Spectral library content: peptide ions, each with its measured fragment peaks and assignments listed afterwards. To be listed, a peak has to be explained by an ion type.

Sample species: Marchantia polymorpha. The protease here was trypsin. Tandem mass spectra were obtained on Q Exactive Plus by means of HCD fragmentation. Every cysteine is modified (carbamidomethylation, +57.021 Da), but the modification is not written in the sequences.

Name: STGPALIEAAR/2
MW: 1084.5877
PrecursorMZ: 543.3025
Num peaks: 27
127.087 146 int. GP-CO
141.102 87 int. PA-CO
143.081 180 int. AA
155.081 241 int. GP
159.076 246 int. TG
161.092 207 a2
169.097 206 int. PA
171.076 144 b2-H2O
175.119 210 y1
189.087 171 b2
226.118 366 int. GPA
228.097 161 b3-H2O
246.155 55 y2
282.180 84 int. PAL
317.192 162 y3
339.202 151 int. GPAL
396.189 68 b5-H2O
420.749 519 y8++
440.252 49 y9-H2O++
446.235 483 y4
449.261 100 y9++
534.292 45 prec-H2O++
559.318 999 y5
672.402 574 y6
743.439 409 y7
840.492 300 y8
897.514 605 y9
Confidence in the match: 0.99

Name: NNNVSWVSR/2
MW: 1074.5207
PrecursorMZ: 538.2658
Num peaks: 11
175.119 470 y1
212.066 237 b2-NH3
229.093 412 b2
262.148 186 y2
326.109 116 b3-NH3
343.133 256 b3
361.217 195 y3
547.297 205 y4
634.331 999 y5
733.394 300 y6
847.447 317 y7
Confidence in the match: 0.99

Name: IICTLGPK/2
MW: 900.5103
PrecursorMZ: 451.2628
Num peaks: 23
101.108 20 immonium K
127.086 19 int. GP-CO
129.102 186 y1-H2O
130.086 58 y1-NH3
133.043 63 immonium C(cam)
147.113 167 y1
155.081 28 int. GP
199.180 693 a2
226.154 137 y2-H2O
227.176 93 b2
234.092 21 int. CT-CO
244.165 851 y2
262.085 23 int. CT
301.186 224 y3
338.179 20 y6++
375.170 22 int. ICT
394.721 32 y7++
414.271 80 y4
432.193 33 int. CTLG
515.318 121 y5
657.341 54 y6-H2O
675.349 999 y6
788.433 344 y7
Confidence in the match: 0.99

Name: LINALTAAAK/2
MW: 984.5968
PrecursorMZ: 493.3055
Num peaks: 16
129.102 176 y1-H2O
147.112 45 y1
199.180 999 a2
201.123 82 y2-NH3
218.149 52 y2
227.175 233 b2
289.186 79 y3
299.170 79 int. INA
341.218 65 b3
360.223 69 y4
461.270 148 y5
574.354 151 y6
645.390 164 y7
742.412 63 y8-NH3
759.433 840 y8
872.518 75 y9
Confidence in the match: 0.99

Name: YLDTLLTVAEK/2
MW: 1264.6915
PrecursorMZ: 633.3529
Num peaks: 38
129.102 28 y1-H2O
130.086 22 y1-NH3
136.075 999 immonium Y
147.112 53 y1
171.113 14 int. VA
187.144 15 int. TL-CO
189.086 12 int. DT-CO
201.123 26 int. TV
215.139 26 int. TL
217.081 37 int. DT
229.118 28 int. LD
249.159 981 a2
258.145 31 y2-H2O
276.154 31 y2
277.154 225 b2
328.222 17 int. TLL
330.165 73 y3-NH3
347.192 140 y3
385.245 13 int. LTVA
392.181 96 b3
401.202 15 int. TVAE
443.252 28 int. LDTL
446.260 83 y4
475.221 32 b4-H2O
493.228 47 b4
542.817 13 y10-H2O++
547.307 152 y5
578.318 13 a5
588.304 11 b5-H2O
606.315 17 b5
643.369 11 y6-NH3
660.391 229 y6
773.476 122 y7
874.522 157 y8
971.541 66 y9-H2O
989.549 678 y9
1084.619 17 y10-H2O
1102.632 99 y10
Confidence in the match: 0.99

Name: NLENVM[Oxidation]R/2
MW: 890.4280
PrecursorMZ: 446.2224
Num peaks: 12
102.055 105 immonium E
158.092 78 y1-NH3
175.119 408 y1
200.139 999 a2
211.108 74 b2-NH3
228.134 171 b2
322.154 61 y2
357.177 51 b3
471.267 263 y4-CH4SO
535.266 272 y4
600.309 629 y5-CH4SO
664.307 466 y5
Confidence in the match: 0.95